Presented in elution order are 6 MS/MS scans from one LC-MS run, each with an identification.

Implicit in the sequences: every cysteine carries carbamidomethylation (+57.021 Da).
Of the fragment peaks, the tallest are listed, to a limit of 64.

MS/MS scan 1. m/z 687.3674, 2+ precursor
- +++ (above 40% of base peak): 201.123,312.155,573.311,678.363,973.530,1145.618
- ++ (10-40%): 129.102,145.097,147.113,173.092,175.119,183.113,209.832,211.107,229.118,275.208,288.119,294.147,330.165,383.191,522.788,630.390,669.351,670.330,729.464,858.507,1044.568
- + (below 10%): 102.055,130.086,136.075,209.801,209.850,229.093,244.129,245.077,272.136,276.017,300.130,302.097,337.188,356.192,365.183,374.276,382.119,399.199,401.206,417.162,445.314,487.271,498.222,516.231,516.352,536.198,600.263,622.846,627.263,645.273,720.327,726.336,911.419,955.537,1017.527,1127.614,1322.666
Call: EVTADEVNAAVKK
Match confidence: 99%
Mods: none; Theoretical neutral mass: 1372.7198 Da; Precursor mass error: +0.3 ppm; Cleavages seen: 12 of 12; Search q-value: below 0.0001; Source protein: Glyceraldehyde-3-phosphate dehydrogenase (BSQ49_03160, A0A3Q8CSH0); Protein's organism: Liquorilactobacillus hordei
Fragment matches: 147.113 y1; 275.208 y2; 374.276 y3; 445.314 y4; 516.352 y5; 630.390 y6; 729.464 y7; 858.507 y8; 973.530 y9; 487.271 y9^2; 1044.568 y10; 522.788 y10^2; 1145.618 y11; 573.311 y11^2; 622.846 y12^2; 229.118 b2; 330.165 b3; 401.206 b4; 516.231 b5; 645.273 b6; 129.102 y1-18; 130.086 y1-17; 1127.614 y11-18; 211.107 b2-18; 312.155 b3-18; 383.191 b4-18; 498.222 b5-18; 627.263 b6-18; 726.336 b7-18; 911.419 b9-18; 102.055 a1; 201.123 a2; 678.363 p-18^2; 145.097 internal-TA-28; 173.092 internal-TA; 245.077 internal-DE; 288.119 internal-TAD; 356.192 internal-VNAA; 417.162 internal-TADE

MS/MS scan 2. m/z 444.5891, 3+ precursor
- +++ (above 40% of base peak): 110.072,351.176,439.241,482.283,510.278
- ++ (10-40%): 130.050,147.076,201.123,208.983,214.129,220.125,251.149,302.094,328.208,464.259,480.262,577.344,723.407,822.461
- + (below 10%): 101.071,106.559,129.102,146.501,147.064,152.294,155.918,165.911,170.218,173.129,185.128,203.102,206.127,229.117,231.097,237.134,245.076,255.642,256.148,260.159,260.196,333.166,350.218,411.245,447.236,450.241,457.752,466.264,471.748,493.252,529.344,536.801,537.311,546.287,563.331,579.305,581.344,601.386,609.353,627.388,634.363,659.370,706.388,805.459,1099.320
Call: RGPQAVNVHILQ
Match confidence: 99%
Mods: none; Theoretical neutral mass: 1330.7470 Da; Precursor mass error: -1.1 ppm; Cleavages seen: 8 of 11; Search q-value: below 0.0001; Source protein: Cold-shock protein (BSQ49_04675, A0A3Q8CYE7); Protein's organism: Liquorilactobacillus hordei
Fragment matches: 147.076 y1; 260.159 y2; 723.407 y6; 214.129 b2; 439.241 b4; 220.125 b4^2; 510.278 b5; 255.642 b5^2; 609.353 b6; 822.461 b8; 480.262 b9^2; 536.801 b10^2; 130.050 y1-17; 706.388 y6-17; 805.459 y7-17; 493.252 b5-17; 471.748 b9-17^2; 411.245 a4; 482.283 a5; 237.134 internal-VH; 251.149 internal-HI; 350.218 internal-VHI; 351.176 internal-NVH; 464.259 internal-NVHI; 101.071 Imm-Q; 110.072 Imm-H

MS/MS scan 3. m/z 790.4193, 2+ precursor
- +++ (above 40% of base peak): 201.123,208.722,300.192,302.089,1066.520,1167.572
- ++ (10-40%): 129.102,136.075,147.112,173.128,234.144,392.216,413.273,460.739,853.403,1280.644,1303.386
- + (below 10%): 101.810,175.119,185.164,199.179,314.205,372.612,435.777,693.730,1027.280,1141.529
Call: TVVITGGVSGM[Oxidation]GLSASK
Match confidence: 99%
Mods: oxidation on M11; Theoretical neutral mass: 1578.8287 Da; Precursor mass error: -2.9 ppm; Cleavages seen: 8 of 16; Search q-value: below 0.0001; Source protein: Short-chain dehydrogenase (BSQ49_10045, A0A3Q8CAG1); Protein's organism: Liquorilactobacillus hordei
Fragment matches: 147.112 y1; 234.144 y2; 392.216 y4; 853.403 y9; 1066.520 y12; 1167.572 y13; 1280.644 y14; 201.123 b2; 300.192 b3; 413.273 b4; 129.102 y1-18; 173.128 a2; 314.205 internal-VIT

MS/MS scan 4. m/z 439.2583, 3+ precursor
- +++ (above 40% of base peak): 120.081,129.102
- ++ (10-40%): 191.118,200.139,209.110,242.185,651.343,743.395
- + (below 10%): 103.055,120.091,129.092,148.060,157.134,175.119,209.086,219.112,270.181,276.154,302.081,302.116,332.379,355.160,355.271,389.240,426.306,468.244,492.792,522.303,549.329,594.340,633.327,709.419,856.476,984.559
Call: FAIKLPQEIKE
Match confidence: 99%
Mods: none; Theoretical neutral mass: 1314.7547 Da; Precursor mass error: -1.3 ppm; Cleavages seen: 7 of 10; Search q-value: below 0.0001; Source protein: Malate dehydrogenase (BSQ49_10025, A0A3S6QQZ2); Protein's organism: Liquorilactobacillus hordei
Fragment matches: 148.060 y1; 276.154 y2; 389.240 y3; 743.395 y6; 856.476 y7; 984.559 y8; 492.792 y8^2; 549.329 y9^2; 219.112 b2; 191.118 a2; 242.185 internal-IK; 355.160 internal-PQE; 355.271 internal-IKL; 426.306 internal-AIKL; 468.244 internal-LPQE; 120.081 Imm-F

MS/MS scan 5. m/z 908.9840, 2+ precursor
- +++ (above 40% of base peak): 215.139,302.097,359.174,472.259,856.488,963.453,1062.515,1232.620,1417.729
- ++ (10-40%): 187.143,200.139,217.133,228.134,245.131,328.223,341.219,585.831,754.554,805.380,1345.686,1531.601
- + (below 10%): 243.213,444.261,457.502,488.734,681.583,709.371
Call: MINLIGIVGTGAAESTNR
Match confidence: 90%
Mods: none; Theoretical neutral mass: 1815.9513 Da; Precursor mass error: +1.2 ppm; Cleavages seen: 7 of 17; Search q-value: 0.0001; Source protein: NADPH-dependent FMN reductase (BSQ49_01195, A0A3S6QLZ1); Protein's organism: Liquorilactobacillus hordei
Fragment matches: 805.380 y8; 963.453 y10; 1062.515 y11; 1232.620 y13; 245.131 b2; 359.174 b3; 472.259 b4; 217.133 a2; 444.261 a4; 200.139 internal-IN-28; 228.134 internal-IN; 341.219 internal-INL

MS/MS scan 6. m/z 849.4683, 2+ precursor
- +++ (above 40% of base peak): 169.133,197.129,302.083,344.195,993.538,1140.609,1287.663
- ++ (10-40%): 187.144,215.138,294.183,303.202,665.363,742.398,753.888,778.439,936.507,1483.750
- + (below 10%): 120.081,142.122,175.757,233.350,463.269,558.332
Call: LTPVFFGSALTNFGVK
Match confidence: 99%
Mods: none; Theoretical neutral mass: 1696.9188 Da; Precursor mass error: +1.9 ppm; Cleavages seen: 8 of 15; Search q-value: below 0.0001
Fragment matches: 303.202 y3; 665.363 y6; 778.439 y7; 936.507 y9; 993.538 y10; 1140.609 y11; 1287.663 y12; 742.398 y14^2; 215.138 b2; 558.332 b5; 197.129 b2-18; 294.183 b3-18; 187.144 a2; 344.195 internal-PVF; 120.081 Imm-F

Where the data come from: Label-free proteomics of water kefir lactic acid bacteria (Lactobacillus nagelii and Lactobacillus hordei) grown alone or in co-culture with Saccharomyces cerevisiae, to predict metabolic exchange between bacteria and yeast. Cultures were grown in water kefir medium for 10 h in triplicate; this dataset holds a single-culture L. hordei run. Cultures TCA-precipitated, acetone washed, urea lysis with glass-bead disruption, DTT reduction, chloroacetamide alkylation, trypsin digestion, C18 desalting; nanoLC C18 120 min gradient on Q Exactive HF, data-dependent HCD, label-free. Sample conditions: organism: Liquorilactobacillus hordei; strain: TMW 1.1822; material: whole culture cells; treatment: none (single culture); time: 10 hour; medium: water kefir medium. The enzyme used for digestion was trypsin. For these measurements the instrument was Q Exactive HF and fragmentation was done by HCD.